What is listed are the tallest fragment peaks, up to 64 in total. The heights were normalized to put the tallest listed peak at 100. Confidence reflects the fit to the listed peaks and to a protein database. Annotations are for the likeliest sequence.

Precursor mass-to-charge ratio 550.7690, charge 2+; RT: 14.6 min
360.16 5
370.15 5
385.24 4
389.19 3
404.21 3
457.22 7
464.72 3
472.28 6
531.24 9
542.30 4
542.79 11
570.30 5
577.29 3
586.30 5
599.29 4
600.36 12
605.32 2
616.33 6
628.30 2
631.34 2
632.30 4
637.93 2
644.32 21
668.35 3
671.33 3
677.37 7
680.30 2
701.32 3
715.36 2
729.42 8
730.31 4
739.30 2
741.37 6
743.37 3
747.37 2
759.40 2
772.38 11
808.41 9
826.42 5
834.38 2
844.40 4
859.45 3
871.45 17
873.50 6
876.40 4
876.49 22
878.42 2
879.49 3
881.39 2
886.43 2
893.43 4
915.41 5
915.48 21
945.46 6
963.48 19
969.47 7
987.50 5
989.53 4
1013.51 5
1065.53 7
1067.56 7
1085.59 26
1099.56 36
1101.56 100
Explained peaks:
y3 +HGF: 360.16
y4 +P: 457.22
y5 +L: 570.30
y7 +QQ: 826.42
y8 +H: 963.48
b4: 531.24
b5 +L: 644.32
b6 +P: 741.37
b7 +H: 878.42
a5: 616.33
Proposed peptide: HHQQLPHGF
ID confidence: confident, 99%
Molecular formula: C50H69N17O12; Monoisotopic mass: 1099.5312 Da; Precursor error: -7.0 ppm; Bond coverage: 6 of 8; Residues whose order the peaks leave open: G8-F9

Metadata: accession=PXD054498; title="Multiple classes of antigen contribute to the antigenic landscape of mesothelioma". Organism: Homo sapiens. Conditions of this sample: material: pleural effusion cells; clinical group: epithelioid malignant pleural mesothelioma; extract: HLA class I peptides (W6/32 immunoprecipitation). Digestion enzyme: none used. Recorded on Bruker Daltonics timsTOF series.